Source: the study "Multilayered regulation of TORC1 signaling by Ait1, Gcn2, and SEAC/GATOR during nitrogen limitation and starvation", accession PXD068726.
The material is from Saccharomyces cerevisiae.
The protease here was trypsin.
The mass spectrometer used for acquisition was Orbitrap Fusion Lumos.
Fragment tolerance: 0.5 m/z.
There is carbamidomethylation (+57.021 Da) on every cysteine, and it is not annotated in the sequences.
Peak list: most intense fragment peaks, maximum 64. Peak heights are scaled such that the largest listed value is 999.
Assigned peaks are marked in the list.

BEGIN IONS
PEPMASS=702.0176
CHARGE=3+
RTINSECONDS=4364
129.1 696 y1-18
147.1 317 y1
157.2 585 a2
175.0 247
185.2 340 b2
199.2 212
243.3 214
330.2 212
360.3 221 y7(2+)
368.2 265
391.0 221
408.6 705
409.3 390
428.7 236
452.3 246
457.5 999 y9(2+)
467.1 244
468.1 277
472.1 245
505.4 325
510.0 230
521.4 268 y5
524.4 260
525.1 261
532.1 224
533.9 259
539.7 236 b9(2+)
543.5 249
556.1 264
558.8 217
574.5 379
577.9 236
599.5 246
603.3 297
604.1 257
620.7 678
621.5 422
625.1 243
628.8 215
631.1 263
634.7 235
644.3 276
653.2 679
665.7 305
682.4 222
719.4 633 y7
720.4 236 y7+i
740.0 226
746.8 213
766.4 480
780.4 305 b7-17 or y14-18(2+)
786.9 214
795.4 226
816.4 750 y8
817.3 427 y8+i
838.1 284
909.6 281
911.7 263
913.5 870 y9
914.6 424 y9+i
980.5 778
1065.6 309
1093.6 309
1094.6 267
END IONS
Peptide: ALNNNNRNS[Phospho]IPPPTISSSK 99%
Chemical formula: C84H143N28O33P; Calculated mass: 2103.0110 Da; Bonds covered: 7 of 18; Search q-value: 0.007; Neutral mass: 2103.031 Da; Residues the ladder does not order: A1-L2, N3-S9, P13-T14, I15-S18